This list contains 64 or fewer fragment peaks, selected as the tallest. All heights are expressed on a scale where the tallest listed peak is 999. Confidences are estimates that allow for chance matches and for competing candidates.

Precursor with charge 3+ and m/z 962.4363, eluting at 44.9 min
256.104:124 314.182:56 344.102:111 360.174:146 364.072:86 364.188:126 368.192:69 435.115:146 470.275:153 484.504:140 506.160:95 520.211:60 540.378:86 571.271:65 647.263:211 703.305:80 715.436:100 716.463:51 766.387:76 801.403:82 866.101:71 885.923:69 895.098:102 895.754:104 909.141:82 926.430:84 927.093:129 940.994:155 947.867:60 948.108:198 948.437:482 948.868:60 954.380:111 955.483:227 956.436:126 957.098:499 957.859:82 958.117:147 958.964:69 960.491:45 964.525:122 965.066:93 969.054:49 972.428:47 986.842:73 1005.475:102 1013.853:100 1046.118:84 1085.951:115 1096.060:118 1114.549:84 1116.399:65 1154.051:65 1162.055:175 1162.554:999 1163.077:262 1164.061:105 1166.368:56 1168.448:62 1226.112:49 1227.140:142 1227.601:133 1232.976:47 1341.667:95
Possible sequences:
1. (carb)-C(cam)C(cam)AKPESERMPC(cam)TEDYLSLILNR, 0.40
Measured neutral mass: 2884.287 Da
Annotation:
256.104 124 n/a
314.182 56 n/a
344.102 111 n/a
360.174 146 n/a
364.072 86 b2
364.188 126 n/a
368.192 69 n/a
435.115 146 b3
470.275 153 n/a
484.504 140 n/a
506.160 95 n/a
520.211 60 n/a
540.378 86 n/a
571.271 65 n/a
647.263 211 n/a
703.305 80 n/a
715.436 100 y6
716.463 51 n/a
766.387 76 n/a
801.403 82 n/a
866.101 71 n/a
885.923 69 n/a
895.098 102 n/a
895.754 104 n/a
909.141 82 n/a
926.430 84 n/a
927.093 129 n/a
940.994 155 n/a
947.867 60 b15 2+
948.108 198 n/a
948.437 482 n/a
948.868 60 n/a
954.380 111 n/a
955.483 227 n/a
956.436 126 precursor-H2O 3+
957.098 499 n/a
957.859 82 n/a
958.117 147 n/a
958.964 69 n/a
960.491 45 n/a
964.525 122 n/a
965.066 93 n/a
969.054 49 n/a
972.428 47 n/a
986.842 73 n/a
1005.475 102 y16 2+
1013.853 100 n/a
1046.118 84 n/a
1085.951 115 b17 2+
1096.060 118 n/a
1114.549 84 n/a
1116.399 65 n/a
1154.051 65 n/a
1162.055 175 y19 2+
1162.554 999 n/a
1163.077 262 n/a
1164.061 105 n/a
1166.368 56 n/a
1168.448 62 n/a
1226.112 49 y20 2+
1227.140 142 n/a
1227.601 133 n/a
1232.976 47 n/a
1341.667 95 n/a

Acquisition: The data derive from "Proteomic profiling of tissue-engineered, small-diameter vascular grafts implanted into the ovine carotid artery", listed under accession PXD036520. The sample material stems from Ovis aries. Digestion enzyme: trypsin. The measurements were made on timsTOF Pro.